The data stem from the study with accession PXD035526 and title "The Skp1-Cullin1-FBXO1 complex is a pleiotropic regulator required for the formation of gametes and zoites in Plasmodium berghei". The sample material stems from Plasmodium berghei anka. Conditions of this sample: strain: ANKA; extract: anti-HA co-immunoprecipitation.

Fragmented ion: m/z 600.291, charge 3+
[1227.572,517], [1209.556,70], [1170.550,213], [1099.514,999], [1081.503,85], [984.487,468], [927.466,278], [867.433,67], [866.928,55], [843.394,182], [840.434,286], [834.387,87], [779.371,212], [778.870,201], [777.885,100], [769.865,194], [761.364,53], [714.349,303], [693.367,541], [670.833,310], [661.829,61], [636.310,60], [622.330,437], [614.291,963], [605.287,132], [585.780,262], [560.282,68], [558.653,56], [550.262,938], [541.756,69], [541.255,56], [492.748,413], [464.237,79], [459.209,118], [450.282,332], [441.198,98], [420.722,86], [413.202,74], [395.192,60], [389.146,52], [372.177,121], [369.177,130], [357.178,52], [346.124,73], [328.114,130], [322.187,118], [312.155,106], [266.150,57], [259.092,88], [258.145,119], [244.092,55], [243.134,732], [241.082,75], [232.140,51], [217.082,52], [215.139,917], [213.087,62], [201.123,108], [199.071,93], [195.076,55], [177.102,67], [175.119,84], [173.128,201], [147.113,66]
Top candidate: IEESLGAN[Deamidated]GSFAGDKFR (almost certain)
Modifications: deamidation on N8; Chemical formula: C78H119N21O28; Intensity explained: 90%; Source protein: Enolase (ENO, A0A509AQ68); Protein positions: 426-442; Residues whose order the peaks leave open: G13-D14
Peak assignments:
SL-CO internal: 173.128
y_1: 175.119
ES-H2O internal: 199.071
SL internal: 201.123
a_2: 215.139
ES internal: 217.082
EE-H2O internal: 241.082
b_2: 243.134
GAN[Deamidated] internal: 244.092
SLG internal: 258.145
EE internal: 259.092
y_2: 322.187
EES-H2O internal: 328.114
EES internal: 346.124
LGAN[Deamidated] internal: 357.178
b_3: 372.177
y_7++: 420.722
b_4-H2O: 441.198
y_3: 450.282
b_4: 459.209
y_8++: 464.237
y_9++: 492.748
y_10-H2O++: 541.255
y_10-H2O++ M+1: 541.756
y_10++: 550.262
y_11++: 585.780
y_12++: 614.291
y_5: 622.330
y_13-H2O++: 661.829
y_13++: 670.833
y_6: 693.367
y_14++: 714.349
y_15-H2O++: 769.865
y_15++: 778.870
y_15++ M+1: 779.371
y_16-H2O++: 834.387
y_7: 840.434
y_16++: 843.394
y_8: 927.466
y_9: 984.487
y_10-H2O: 1081.503
y_10: 1099.514
y_11: 1170.550
y_12-H2O: 1209.556
y_12: 1227.572